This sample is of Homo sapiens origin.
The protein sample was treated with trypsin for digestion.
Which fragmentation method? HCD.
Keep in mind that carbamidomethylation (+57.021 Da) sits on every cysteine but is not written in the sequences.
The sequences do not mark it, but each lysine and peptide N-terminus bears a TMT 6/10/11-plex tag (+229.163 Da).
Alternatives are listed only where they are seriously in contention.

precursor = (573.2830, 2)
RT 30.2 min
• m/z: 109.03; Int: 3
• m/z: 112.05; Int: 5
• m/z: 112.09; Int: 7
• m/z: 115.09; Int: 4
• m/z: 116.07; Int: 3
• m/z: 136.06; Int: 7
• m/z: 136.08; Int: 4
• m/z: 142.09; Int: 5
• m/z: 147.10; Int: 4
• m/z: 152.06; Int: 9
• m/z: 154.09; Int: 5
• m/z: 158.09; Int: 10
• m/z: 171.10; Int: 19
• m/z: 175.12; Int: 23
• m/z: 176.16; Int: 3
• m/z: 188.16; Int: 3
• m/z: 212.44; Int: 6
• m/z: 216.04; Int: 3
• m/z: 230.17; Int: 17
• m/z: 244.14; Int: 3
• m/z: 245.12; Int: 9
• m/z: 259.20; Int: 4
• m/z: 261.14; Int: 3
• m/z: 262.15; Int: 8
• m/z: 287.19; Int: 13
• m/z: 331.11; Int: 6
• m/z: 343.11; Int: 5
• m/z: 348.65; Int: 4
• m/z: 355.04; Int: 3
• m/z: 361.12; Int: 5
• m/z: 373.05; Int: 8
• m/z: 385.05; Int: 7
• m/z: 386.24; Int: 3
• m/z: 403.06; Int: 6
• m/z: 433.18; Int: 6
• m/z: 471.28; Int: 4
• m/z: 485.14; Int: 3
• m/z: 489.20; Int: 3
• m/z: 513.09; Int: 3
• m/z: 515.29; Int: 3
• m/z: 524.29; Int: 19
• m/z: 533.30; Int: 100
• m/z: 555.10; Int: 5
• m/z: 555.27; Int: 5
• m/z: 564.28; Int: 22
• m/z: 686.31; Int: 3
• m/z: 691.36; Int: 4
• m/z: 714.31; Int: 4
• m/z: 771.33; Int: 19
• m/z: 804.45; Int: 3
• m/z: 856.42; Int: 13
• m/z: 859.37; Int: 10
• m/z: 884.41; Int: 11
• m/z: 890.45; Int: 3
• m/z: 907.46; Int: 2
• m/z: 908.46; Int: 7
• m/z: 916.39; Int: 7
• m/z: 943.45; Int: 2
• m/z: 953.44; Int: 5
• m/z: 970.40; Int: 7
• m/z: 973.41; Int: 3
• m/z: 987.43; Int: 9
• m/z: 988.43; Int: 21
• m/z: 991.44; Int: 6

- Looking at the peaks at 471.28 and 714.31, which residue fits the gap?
  The gap amounts to 243.03; the matching residue is tyrosine (Y) with phosphorylation at residue mass 243.03.

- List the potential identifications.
  - GPSY(+79.97)GLSR - 0.99

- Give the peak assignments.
  175.12 -> y1, 564.28 -> prec-18^2, 771.33 -> b5, 524.29 -> prec-98^2, 230.17 -> cleaved tag, 856.42 -> a6, 287.19 -> b1, 884.41 -> b6, 158.09 -> y1-17, 859.37 -> y7, 245.12 -> y2-17, 262.15 -> y2, 112.09 -> immonium R-17, 953.44 -> b7-18, 714.31 -> b4, 471.28 -> b3, 259.20 -> a1, 136.08 -> immonium Y, 244.14 -> y2-18, 686.31 -> a4, 216.04 -> immonium Y(ph), 485.14 -> int(PSY(+79.97)G)

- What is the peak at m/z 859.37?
  The identity of the m/z 859.37 peak is y7: the last 7 residues (PSYGLSR), charge 1+.